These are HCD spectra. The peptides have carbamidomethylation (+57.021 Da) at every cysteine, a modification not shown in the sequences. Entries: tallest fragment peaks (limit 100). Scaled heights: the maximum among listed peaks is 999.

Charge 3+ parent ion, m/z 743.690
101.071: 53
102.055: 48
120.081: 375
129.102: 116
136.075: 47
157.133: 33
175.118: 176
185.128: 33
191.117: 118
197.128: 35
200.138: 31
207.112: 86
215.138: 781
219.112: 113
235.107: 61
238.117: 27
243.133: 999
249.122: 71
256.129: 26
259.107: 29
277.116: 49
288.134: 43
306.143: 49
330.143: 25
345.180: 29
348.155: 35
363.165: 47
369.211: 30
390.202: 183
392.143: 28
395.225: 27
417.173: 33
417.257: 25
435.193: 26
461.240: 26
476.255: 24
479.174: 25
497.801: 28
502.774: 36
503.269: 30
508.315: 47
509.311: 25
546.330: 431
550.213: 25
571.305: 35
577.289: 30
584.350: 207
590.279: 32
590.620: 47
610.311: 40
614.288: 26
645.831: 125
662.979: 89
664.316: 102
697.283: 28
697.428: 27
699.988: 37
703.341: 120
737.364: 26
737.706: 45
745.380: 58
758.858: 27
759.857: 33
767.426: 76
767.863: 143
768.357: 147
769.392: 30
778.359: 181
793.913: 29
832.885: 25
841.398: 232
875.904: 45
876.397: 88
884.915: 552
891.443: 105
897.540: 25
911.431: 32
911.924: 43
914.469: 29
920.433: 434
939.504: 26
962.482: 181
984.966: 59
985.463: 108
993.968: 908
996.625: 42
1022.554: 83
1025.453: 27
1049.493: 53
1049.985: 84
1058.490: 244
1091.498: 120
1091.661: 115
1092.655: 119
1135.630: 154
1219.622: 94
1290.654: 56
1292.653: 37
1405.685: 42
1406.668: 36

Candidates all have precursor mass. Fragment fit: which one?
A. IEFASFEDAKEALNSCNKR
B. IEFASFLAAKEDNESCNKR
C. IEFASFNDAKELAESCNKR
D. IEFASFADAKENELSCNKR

Option A: IEFASFEDAKEALNSCNKR. Totals of matched b and y ions: 22 for A, 13 for B, 13 for C and 13 for D.

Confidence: firm
Peak identities: 102.055 is imm. E | 120.081 is imm. F | 157.133 is internal AL-CO | 175.118 is y1+ | 185.128 is internal AL | 191.117 is internal FA-CO | 200.138 is internal AK | 207.112 is internal SF-CO | 215.138 is a2+ | 219.112 is internal FA | 235.107 is internal SF | 243.133 is b2+ | 249.122 is internal EF-CO | 259.107 is internal EF-H2O | 277.116 is internal EF | 288.134 is internal FAS-H2O | 306.143 is internal FAS | 330.143 is internal EFA-H2O | 348.155 is internal EFA | 390.202 is b3+ | 392.143 is internal FED | 417.257 is y3+ | 461.240 is b4+ | 479.174 is internal SFED | 577.289 is y4+ | 610.311 is y10++ | 645.831 is y11++ | 662.979 is y17+++ | 664.316 is y5+ | 703.341 is y12++ | 758.858 is y13-H2O++ | 767.863 is y13++ | 778.359 is y6+ | 832.885 is y14-NH3++ | 841.398 is y14++ | 875.904 is y15-H2O++ | 876.397 is y15-NH3++ | 884.915 is y15++ | 891.443 is y7+ | 911.431 is y16-H2O++ | 911.924 is y16-NH3++ | 920.433 is y16++ | 962.482 is y8+ | 984.966 is y17-H2O++ | 985.463 is y17-NH3++ | 993.968 is y17++ | 1049.493 is y18-H2O++ | 1049.985 is y18-NH3++ | 1058.490 is y18++ | 1219.622 is y10+ | 1290.654 is y11+ | 1405.685 is y12+